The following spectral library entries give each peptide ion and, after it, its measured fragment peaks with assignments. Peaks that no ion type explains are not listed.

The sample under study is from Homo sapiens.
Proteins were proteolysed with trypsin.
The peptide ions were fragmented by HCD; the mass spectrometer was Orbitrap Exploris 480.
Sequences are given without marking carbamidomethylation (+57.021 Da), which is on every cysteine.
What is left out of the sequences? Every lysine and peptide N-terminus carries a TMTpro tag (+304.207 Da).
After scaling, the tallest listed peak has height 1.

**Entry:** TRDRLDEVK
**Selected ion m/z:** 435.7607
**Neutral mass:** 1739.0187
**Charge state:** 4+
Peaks
305.214/0.31 intact tag
339.198/0.22 b_3^2
354.538/1.00 b_6^3
397.553/0.09 b_7^3
408.736/0.09 b_4-NH3^2
451.319/0.72 y_1
522.790/0.39 b_6-NH3^2
531.303/0.18 b_6^2
550.388/0.14 y_2
587.312/0.24 b_7-NH3^2
679.429/0.32 y_3
Match confidence: 95%

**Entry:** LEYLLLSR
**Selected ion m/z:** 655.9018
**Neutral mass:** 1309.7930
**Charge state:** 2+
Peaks
136.075/0.17 Imm-Y
158.092/0.16 y_1-NH3
175.119/0.78 y_1
245.124/0.18 y_2-NH3
262.150/0.12 y_2
305.214/0.16 intact tag
358.208/0.16 y_3-NH3
375.234/0.09 y_3
390.238/0.08 internal YLL
390.304/0.15 a_1
406.196/0.15 internal EYL
418.298/0.20 b_1
488.319/0.13 y_4
547.340/0.28 b_2
601.401/0.09 y_5
646.897/0.12 precursor-H2O^2
710.403/0.76 b_3
764.465/0.49 y_6
823.486/1.00 b_4
893.506/0.32 y_7
936.570/0.52 b_5
1049.653/0.10 b_6
Match confidence: 99%